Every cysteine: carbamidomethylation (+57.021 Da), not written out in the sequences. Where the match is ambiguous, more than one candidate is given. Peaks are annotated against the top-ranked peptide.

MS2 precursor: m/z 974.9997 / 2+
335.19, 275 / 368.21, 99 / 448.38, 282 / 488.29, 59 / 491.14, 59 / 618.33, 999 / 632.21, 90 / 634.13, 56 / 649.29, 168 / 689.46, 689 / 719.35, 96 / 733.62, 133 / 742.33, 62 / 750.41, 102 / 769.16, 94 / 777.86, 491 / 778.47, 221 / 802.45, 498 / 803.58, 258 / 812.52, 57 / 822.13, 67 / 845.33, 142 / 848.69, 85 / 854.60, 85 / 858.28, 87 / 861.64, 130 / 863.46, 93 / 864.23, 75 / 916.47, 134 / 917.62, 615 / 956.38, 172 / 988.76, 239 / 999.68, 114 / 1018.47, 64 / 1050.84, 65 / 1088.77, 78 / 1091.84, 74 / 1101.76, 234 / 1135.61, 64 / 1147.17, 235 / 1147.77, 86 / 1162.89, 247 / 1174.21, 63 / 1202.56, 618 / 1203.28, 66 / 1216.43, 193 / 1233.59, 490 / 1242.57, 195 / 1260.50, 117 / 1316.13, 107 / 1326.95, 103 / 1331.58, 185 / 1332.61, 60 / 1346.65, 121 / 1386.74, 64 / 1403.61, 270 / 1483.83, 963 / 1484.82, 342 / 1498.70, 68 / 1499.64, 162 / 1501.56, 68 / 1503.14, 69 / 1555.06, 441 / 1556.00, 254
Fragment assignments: 335.19: y2, 448.38: y3, 618.33: y5, 689.46: y6, 802.45: y7, 917.62: y8, 988.76: y9, 1101.76: y10, 1202.56: y11, 1386.74: y13, 1483.83: y14, 742.33: y14++, 1555.06: y15, 777.86: y15++, 861.64: y16++, 634.13: b6, 1147.77: b11, 1260.50: b12, 1331.58: b13, 1501.56: b15, 733.62: y14-H2O++, 769.16: y15-H2O++, 812.52: y16-H3PO4++, 368.21: b4-H3PO4, 649.29: b7-H3PO4, 750.41: b8-H3PO4, 863.46: b9-H3PO4, 1242.57: b12-H2O, 1233.59: b13-H3PO4, 719.35: a7, 803.58: y7 M+1, 1332.61: b13 M+1, 1484.82: y14 M+1, 1556.00: y15 M+1
Potential peptides:
1. NLS[+79.9663]APALTLADIAGLLCR, 0.99
Elemental formula: C81H142N23O28PS; Bonds covered: 14 of 17; Stretches of unproven order: N1-L2, G14-L15, C17-R18

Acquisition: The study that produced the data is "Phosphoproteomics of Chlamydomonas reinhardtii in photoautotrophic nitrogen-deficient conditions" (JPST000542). The study asks which phosphorylation events depend on the kinase TAR1 in Chlamydomonas reinhardtii under photoautotrophic nitrogen-deficient conditions with air containing 5% CO2. Wild type, the tar1-1 mutant and a third line (C1, probably a complemented line) were sampled at 0, 0.5 and 6 h, with four replicates each, for phosphoproteomics. Sample conditions: organism: Chlamydomonas reinhardtii; material: cells; genotype: wild type; medium: photoautotrophic, nitrogen-deficient, air with 5% CO2. Enzymatic digestion was performed using trypsin. Source instrument: LTQ Orbitrap. Fragment m/z values are accurate only to about 0.5.